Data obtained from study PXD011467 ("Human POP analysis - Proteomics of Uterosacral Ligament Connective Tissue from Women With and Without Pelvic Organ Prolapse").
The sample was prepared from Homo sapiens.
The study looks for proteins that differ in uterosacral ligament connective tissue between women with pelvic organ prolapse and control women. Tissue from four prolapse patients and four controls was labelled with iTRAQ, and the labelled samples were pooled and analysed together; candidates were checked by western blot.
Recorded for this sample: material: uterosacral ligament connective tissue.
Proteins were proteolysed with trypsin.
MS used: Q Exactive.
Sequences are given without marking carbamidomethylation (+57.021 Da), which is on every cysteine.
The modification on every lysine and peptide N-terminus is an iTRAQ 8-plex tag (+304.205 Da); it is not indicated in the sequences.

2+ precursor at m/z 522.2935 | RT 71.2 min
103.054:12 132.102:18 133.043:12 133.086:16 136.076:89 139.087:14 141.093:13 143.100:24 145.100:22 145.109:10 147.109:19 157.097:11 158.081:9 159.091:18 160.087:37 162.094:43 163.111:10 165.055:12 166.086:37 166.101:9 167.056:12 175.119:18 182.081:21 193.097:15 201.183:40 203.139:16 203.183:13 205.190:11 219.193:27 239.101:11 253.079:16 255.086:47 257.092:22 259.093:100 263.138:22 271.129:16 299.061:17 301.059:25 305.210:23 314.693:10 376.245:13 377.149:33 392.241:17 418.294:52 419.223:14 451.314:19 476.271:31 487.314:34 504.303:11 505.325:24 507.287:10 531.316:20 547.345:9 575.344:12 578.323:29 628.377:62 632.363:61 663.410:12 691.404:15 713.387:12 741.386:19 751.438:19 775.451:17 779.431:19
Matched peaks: 166.086 [y1]; 305.210 [tag ion]; 476.271 [b2]; 547.345 [a3]; 575.344 [b3]; 632.363 [b4]; 751.438 [a5]; 779.431 [b5]
Match: GNVGFVF (50%)
Measured neutral mass: 1042.572 Da